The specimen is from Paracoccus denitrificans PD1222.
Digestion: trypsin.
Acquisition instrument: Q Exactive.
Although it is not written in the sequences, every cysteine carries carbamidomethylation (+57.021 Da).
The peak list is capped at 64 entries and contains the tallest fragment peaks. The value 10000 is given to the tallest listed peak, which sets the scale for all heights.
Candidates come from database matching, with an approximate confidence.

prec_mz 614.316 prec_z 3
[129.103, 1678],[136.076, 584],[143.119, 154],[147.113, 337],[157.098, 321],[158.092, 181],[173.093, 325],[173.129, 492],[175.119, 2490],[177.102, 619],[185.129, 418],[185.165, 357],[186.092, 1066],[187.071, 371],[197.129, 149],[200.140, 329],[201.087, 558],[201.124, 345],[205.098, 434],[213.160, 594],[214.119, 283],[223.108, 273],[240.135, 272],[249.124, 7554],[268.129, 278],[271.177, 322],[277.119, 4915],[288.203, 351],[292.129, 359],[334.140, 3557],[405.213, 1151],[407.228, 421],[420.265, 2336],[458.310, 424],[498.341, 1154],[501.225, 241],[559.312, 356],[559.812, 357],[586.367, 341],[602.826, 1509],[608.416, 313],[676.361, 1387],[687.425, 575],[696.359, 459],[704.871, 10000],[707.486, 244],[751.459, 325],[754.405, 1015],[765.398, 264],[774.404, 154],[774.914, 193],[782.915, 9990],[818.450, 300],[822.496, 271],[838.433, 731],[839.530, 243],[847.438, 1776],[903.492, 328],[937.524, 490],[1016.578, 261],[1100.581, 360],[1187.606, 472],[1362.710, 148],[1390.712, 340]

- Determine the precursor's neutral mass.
  The value is 1839.926 Da, the product of (m/z − 1.00728) and 3.

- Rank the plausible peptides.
  FEGVGFSYDANRPILR
Probability: 99%
Runners-up: none found

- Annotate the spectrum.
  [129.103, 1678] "internal GV-CO",[136.076, 584] "immonium Y",[143.119, 154] "unknown",[147.113, 337] "unknown",[157.098, 321] "internal GV",[158.092, 181] "y1-NH3",[173.093, 325] "unknown",[173.129, 492] "unknown",[175.119, 2490] "y1",[177.102, 619] "internal GF-CO",[185.129, 418] "unknown",[185.165, 357] "unknown",[186.092, 1066] "unknown",[187.071, 371] "internal EG",[197.129, 149] "unknown",[200.140, 329] "unknown",[201.087, 558] "unknown",[201.124, 345] "unknown",[205.098, 434] "internal GF",[213.160, 594] "unknown",[214.119, 283] "internal GVG",[223.108, 273] "unknown",[240.135, 272] "unknown",[249.124, 7554] "a2",[268.129, 278] "unknown",[271.177, 322] "y2-NH3",[277.119, 4915] "b2",[288.203, 351] "y2",[292.129, 359] "internal GFS",[334.140, 3557] "b3",[405.213, 1151] "unknown",[407.228, 421] "unknown",[420.265, 2336] "y7++",[458.310, 424] "unknown",[498.341, 1154] "y4",[501.225, 241] "unknown",[559.312, 356] "y9++",[559.812, 357] "y9++ isotope",[586.367, 341] "unknown",[602.826, 1509] "y10++",[608.416, 313] "unknown",[676.361, 1387] "y11++",[687.425, 575] "unknown",[696.359, 459] "y12-NH3++",[704.871, 10000] "y12++",[707.486, 244] "unknown",[751.459, 325] "y6-NH3",[754.405, 1015] "y13++",[765.398, 264] "unknown",[774.404, 154] "y14-NH3++",[774.914, 193] "unknown",[782.915, 9990] "y14++",[818.450, 300] "unknown",[822.496, 271] "y7-NH3",[838.433, 731] "y15-H2O++",[839.530, 243] "y7",[847.438, 1776] "y15++",[903.492, 328] "unknown",[937.524, 490] "y8-NH3",[1016.578, 261] "unknown",[1100.581, 360] "y9-NH3",[1187.606, 472] "unknown",[1362.710, 148] "unknown",[1390.712, 340] "y12-H2O"

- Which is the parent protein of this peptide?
  ABC transporter related protein (Pden_4200, A1B9S0), residues 335 to 350.